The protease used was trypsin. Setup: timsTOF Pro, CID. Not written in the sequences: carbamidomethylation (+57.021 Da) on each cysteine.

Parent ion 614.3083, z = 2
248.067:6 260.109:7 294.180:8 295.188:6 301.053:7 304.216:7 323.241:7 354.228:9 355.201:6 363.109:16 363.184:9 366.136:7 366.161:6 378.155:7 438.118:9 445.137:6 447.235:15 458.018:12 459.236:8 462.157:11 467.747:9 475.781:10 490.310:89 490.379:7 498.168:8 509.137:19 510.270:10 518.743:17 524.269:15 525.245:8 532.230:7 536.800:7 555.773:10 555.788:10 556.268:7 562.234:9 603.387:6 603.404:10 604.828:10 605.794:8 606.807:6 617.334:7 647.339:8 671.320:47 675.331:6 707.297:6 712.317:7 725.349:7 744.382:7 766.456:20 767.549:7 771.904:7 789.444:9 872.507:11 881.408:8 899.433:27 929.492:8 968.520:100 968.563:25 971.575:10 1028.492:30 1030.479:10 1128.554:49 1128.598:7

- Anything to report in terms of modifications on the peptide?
  No, there is none to report.

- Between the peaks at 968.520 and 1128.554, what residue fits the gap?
  The separation is 160.034, consistent with cysteine (C) with carbamidomethylation at residue mass 160.031.

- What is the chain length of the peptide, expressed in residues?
  Length: 10 residues.

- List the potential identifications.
  VCSDYLPVFK
Match probability: 0.99
Runners-up: none close

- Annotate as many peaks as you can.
  y2: 294.180
y4: 490.310
y5: 603.387
y6: 766.456
y8: 968.520
y9: 1128.554
b2: 260.109
b4: 462.157
y9-H2O²⁺: 555.773
y9-NH3²⁺: 556.268
p-NH3²⁺: 605.794

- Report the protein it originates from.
  Scarecrow-like protein 30 (SCL30, Q9SNB8), residues 55 to 64.

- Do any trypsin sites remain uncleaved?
  None present.